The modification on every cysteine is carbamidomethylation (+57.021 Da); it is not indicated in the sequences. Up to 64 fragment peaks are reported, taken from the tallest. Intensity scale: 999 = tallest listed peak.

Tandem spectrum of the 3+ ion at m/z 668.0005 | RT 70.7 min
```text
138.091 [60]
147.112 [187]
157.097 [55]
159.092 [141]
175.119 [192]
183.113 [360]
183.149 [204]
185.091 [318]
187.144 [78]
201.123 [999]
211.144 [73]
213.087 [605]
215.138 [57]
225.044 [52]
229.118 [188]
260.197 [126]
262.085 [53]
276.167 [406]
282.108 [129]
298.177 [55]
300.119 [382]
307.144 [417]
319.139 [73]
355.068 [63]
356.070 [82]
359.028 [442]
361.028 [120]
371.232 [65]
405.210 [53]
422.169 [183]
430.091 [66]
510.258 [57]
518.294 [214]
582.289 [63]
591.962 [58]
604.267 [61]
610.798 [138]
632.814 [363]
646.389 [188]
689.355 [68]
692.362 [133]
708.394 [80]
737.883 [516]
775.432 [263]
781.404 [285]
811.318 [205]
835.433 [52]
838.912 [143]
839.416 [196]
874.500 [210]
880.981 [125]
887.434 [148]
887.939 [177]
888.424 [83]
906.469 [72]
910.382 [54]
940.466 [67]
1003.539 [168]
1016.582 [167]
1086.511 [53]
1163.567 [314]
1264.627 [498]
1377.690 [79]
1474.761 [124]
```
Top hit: EVPDSPITCEVEKLETR
Confidence in the match: 99%
Runners-up: none
PTMs: only the fixed ones; Formula: C84H140N22O32S; Intensity explained: 69%; Species: Dreissena polymorpha; Measured neutral mass: 2000.980 Da
Peak annotations:
```text
138.091 [60] unassigned
147.112 [187] unassigned
157.097 [55] int(SP-CO)
159.092 [141] unassigned
175.119 [192] y1
183.113 [360] unassigned
183.149 [204] int(PI-CO)
185.091 [318] int(SP)
187.144 [78] int(IT-CO)
201.123 [999] a2
211.144 [73] int(PI)
213.087 [605] int(PD)
215.138 [57] int(IT)
225.044 [52] unassigned
229.118 [188] b2
260.197 [126] unassigned
262.085 [53] int(TC)
276.167 [406] y2
282.108 [129] int(PDS-H2O)
298.177 [55] a3
300.119 [382] int(PDS)
307.144 [417] unassigned
319.139 [73] unassigned
355.068 [63] unassigned
356.070 [82] unassigned
359.028 [442] unassigned
361.028 [120] unassigned
371.232 [65] int(EKL)
405.210 [53] y3
422.169 [183] unassigned
430.091 [66] unassigned
510.258 [57] int(PDSPI)
518.294 [214] y4
582.289 [63] y9++
591.962 [58] y15+++
604.267 [61] unassigned
610.798 [138] unassigned
632.814 [363] y10++
646.389 [188] y5
689.355 [68] y11++
692.362 [133] unassigned
708.394 [80] unassigned
737.883 [516] y12++
775.432 [263] y6
781.404 [285] y13++
811.318 [205] unassigned
835.433 [52] unassigned
838.912 [143] y14++
839.416 [196] b8
874.500 [210] y7
880.981 [125] unassigned
887.434 [148] y15++
887.939 [177] y15++ 13C
888.424 [83] unassigned
906.469 [72] unassigned
910.382 [54] unassigned
940.466 [67] unassigned
1003.539 [168] y8
1016.582 [167] unassigned
1086.511 [53] unassigned
1163.567 [314] y9
1264.627 [498] y10
1377.690 [79] y11
1474.761 [124] y12
```

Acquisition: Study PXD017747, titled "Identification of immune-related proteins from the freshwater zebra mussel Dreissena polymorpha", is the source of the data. The sample was prepared from Dreissena polymorpha. The digestion used trypsin. Spectra were acquired on Q Exactive HF.